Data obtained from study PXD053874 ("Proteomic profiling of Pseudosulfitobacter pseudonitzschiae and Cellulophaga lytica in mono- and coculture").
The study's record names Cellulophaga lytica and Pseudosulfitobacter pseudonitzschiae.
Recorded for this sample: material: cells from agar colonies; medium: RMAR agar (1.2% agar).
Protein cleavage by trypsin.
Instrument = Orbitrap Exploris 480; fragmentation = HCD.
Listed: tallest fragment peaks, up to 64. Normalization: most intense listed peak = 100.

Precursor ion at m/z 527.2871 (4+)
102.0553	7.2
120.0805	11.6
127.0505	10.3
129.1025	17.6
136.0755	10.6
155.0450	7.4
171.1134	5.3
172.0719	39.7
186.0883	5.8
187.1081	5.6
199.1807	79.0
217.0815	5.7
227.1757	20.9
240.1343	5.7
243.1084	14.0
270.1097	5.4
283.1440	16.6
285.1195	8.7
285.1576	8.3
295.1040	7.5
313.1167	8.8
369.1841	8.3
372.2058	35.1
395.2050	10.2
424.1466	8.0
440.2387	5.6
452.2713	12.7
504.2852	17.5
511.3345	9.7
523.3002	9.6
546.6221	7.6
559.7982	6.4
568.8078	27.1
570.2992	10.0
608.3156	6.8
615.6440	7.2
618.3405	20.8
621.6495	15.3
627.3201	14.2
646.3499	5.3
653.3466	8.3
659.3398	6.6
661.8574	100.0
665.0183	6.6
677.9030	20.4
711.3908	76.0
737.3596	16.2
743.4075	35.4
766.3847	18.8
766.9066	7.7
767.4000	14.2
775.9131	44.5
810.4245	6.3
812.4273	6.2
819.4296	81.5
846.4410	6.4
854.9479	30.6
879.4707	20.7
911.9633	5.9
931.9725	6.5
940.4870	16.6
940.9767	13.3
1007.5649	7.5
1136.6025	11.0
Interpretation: ILGNASEVSVEKLNEKYGR
ID confidence: 0.99
PTMs: none; Molecular formula: C91H152N26O31; Monoisotopic mass: 2105.1117 Da; Precursor mass error: +3.6 ppm; Matched intensity: 73%; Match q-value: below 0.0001; Species: Cellulophaga lytica; Observed mass: 2105.119 Da
Ion assignments:
102.0553: Imm-E
136.0755: Imm-Y
171.1134: LG internal
172.0719: GN internal
186.0883: NA internal
187.1081: VS internal
199.1807: a2
217.0815: SE internal
227.1757: b2
243.1084: GNA internal
285.1576: LGN internal
395.2050: y3
440.2387: y7++
504.2852: y8++
523.3002: y4
546.6221: y14+++
559.7982: y9-H2O++
568.8078: y9++
570.2992: y15+++
608.3156: y16+++
618.3405: y10++
627.3201: y17+++
653.3466: y11-NH3++
661.8574: y11++
665.0183: y18+++
711.3908: y12++
766.3847: y6
766.9066: y13-H2O++
767.4000: b8-NH3
775.9131: y13++
810.4245: y14-H2O++
819.4296: y14++
846.4410: y15-NH3++
854.9479: y15++
879.4707: y7
911.9633: y16++
931.9725: y17-NH3++
940.4870: y17++
1007.5649: y8
1136.6025: y9